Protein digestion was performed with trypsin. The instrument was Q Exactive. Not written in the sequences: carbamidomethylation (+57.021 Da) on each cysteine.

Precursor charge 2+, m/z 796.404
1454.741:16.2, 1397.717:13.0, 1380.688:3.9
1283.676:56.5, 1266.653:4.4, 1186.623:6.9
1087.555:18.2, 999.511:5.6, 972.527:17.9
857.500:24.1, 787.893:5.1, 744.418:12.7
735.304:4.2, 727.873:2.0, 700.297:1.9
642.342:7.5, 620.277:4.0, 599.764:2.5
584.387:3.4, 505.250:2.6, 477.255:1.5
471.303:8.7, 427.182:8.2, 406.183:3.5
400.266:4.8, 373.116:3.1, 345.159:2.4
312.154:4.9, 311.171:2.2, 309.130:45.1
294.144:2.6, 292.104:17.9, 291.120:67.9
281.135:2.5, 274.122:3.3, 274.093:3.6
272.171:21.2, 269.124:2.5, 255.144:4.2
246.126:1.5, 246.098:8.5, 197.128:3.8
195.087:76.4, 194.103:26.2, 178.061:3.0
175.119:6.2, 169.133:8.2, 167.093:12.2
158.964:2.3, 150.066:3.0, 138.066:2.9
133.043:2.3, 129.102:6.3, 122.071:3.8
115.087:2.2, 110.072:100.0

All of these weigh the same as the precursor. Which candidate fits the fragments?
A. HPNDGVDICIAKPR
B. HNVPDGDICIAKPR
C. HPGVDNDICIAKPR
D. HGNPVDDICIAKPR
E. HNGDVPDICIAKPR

HGNPVDDICIAKPR, listed as D. Matched ions (b and y): 12 for A, 12 for B, 12 for C, 21 for D and 15 for E.

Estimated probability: 99%
Fragment ions: 175.119 [y1], 272.171 [y2], 400.266 [y3], 471.303 [y4], 584.387 [y5], 744.418 [y6], 857.500 [y7], 972.527 [y8], 1087.555 [y9], 1186.623 [y10], 1283.676 [y11], 642.342 [y11 2+], 1397.717 [y12], 1454.741 [y13], 727.873 [y13 2+], 195.087 [b2], 309.130 [b3], 406.183 [b4], 505.250 [b5], 620.277 [b6], 735.304 [b7], 255.144 [y2-NH3], 1266.653 [y11-NH3], 1380.688 [y12-NH3], 291.120 [b3-H2O], 292.104 [b3-NH3], 167.093 [a2], 281.135 [a3], 477.255 [a5], 787.893 [p-NH3 2+], 169.133 [internal-PV-CO], 197.128 [internal-PV], 246.126 [internal-IC-CO], 269.124 [internal-GNP], 274.122 [internal-IC], 311.171 [internal-NPV], 312.154 [internal-PVD], 345.159 [internal-CIA], 427.182 [internal-PVDD], 700.297 [internal-PVDDIC], 110.072 [imm(H)], 133.043 [imm(C(cam))]